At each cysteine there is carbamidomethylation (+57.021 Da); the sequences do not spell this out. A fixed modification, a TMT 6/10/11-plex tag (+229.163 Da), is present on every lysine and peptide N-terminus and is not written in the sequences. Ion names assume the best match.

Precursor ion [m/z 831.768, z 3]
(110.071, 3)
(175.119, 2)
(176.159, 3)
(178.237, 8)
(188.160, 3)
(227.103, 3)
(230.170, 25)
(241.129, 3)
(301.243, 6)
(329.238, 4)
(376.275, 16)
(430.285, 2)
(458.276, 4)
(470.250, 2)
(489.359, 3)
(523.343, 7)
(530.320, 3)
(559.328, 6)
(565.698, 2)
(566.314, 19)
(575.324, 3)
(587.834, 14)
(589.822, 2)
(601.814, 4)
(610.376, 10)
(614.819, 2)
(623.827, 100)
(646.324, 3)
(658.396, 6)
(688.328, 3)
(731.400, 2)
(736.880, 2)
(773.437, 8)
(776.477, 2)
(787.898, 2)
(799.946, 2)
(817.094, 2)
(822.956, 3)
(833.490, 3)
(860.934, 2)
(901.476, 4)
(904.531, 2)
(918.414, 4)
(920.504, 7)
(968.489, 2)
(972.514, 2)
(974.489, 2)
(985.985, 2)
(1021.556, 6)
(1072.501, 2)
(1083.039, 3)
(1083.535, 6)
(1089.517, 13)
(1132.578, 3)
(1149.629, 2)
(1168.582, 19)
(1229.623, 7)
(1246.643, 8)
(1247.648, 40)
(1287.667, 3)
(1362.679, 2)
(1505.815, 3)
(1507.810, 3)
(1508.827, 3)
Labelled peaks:
  376.275 y1+
  523.343 y2+
  610.376 y3+
  773.437 y4+
  920.504 y5+
  1021.556 y6+
  1247.648 y8+
  1362.679 y9+
  1083.039 y16++
  329.238 b1+
  430.285 b2+
  559.328 b3+
  658.396 b4+
  458.276 b6++
  566.314 b8++
  1246.643 b9+
  623.827 b9++
  736.880 b11++
  860.934 b13++
  985.985 b15++
  1132.578 y7-H2O+
  1229.623 b9-NH3+
  614.819 b9-H2O++
  301.243 a1+
  227.103 int(PE)
  230.170 intact tag
  1083.535 y16++ isotope
Best match: VTEVTRTDDPETFYSFK, 99%
Modified residues: only the fixed ones; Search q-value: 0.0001; Protein's organism: Felis catus; Neutral mass: 2492.282 Da; Order not fixed by the main ion series: T5-R6, T7-D8, P10-E11

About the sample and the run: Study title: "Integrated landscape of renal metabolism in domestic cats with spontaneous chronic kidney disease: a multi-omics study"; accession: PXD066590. The origin of the sample is Felis catus. Conditions of this sample: material: kidney medulla. The peptides result from digestion with trypsin. Analysis was carried out on Orbitrap Fusion Lumos.